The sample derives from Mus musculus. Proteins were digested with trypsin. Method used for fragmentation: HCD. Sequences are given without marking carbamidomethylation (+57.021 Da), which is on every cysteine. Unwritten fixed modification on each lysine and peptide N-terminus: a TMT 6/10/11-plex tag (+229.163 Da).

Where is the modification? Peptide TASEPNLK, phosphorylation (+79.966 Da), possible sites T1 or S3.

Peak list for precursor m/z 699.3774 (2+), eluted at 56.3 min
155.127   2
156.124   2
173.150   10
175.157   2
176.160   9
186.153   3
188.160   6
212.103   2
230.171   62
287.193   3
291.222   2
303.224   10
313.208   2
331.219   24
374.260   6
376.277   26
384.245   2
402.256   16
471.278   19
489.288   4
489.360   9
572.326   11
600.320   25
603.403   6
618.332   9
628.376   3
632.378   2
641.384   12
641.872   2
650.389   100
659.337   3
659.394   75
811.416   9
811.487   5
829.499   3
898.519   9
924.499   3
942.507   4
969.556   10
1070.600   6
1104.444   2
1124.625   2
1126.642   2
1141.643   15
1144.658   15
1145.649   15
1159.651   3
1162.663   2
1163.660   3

Site = S3; peptide = TAS(+79.97)EPNLK. For b1 at 331.219 and b2 at 402.256, S3 gives a match and placement on T1 gives none.

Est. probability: 0.99
Fragment matches: 212.103 -> internal PN; 230.171 -> whole tag; 303.224 -> a1; 331.219 -> b1; 374.260 -> a2; 376.277 -> y1; 384.245 -> b2-H2O; 402.256 -> b2; 471.278 -> b3-H3PO4; 489.360 -> y2; 600.320 -> b4-H3PO4; 603.403 -> y3; 650.389 -> precursor-H3PO4^2; 811.416 -> b6-H3PO4; 811.487 -> y5-H2O; 829.499 -> y5; 898.519 -> y6-H3PO4; 924.499 -> b7-H3PO4; 969.556 -> y7-H3PO4